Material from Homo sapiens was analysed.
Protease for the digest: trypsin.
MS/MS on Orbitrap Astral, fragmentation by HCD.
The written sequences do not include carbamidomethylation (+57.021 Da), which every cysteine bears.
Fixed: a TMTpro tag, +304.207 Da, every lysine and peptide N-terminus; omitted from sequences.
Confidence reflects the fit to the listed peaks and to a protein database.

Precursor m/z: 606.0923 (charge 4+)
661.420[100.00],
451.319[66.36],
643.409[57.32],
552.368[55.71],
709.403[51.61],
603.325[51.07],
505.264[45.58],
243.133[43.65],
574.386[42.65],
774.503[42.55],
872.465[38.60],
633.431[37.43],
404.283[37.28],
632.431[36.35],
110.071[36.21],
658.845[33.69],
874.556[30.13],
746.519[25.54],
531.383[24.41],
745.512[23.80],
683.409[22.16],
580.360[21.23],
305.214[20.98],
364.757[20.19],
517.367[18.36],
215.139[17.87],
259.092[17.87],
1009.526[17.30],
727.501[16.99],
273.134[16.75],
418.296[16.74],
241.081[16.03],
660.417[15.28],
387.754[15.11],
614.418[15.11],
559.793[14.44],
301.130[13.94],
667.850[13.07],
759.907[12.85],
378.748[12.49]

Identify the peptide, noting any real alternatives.
VLGSLEALEPVHYEEK
Posterior probability: 99%

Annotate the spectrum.
y1 = 451.319 | y2 = 580.360 | y3 = 709.403 | y4 = 872.465 | y5 = 1009.526 | y5²⁺ = 505.264 | y7²⁺ = 603.325 | y8²⁺ = 667.850 | y10²⁺ = 759.907 | b1 = 404.283 | b2 = 517.367 | b3 = 574.386 | b4 = 661.420 | b5 = 774.503 | y8-H2O²⁺ = 658.845 | b4-H2O = 643.409 | int LE-CO = 215.139 | int EE-H2O = 241.081 | int LE = 243.133 | int EE = 259.092 | int HY-CO = 273.134 | int HY = 301.130 | immonium H = 110.071 | tag ion = 305.214
Further peaks fit a co-eluting peptide: LITLEEEMTK, 3+, precursor 605.69. Ions: b2 = 531.383 | y2 = 552.368 | b3 = 632.431 | y3 = 683.409 | b4 = 745.512 | b5 = 874.556